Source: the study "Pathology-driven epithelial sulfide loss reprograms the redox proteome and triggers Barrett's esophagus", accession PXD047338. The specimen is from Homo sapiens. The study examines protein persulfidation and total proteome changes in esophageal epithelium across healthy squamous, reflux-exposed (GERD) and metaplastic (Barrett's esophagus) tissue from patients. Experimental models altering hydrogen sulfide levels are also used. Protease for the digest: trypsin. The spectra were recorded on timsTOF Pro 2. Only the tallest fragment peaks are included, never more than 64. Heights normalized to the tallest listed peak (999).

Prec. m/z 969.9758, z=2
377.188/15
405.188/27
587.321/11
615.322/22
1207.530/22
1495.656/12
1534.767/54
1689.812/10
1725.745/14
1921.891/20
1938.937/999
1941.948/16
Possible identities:
  LN(-17.03)GHPITEDEYLENALK: 35%
Labelled peaks: 405.188 = b4 | 615.322 = b6 | 1534.767 = y13 | 1938.937 = precursor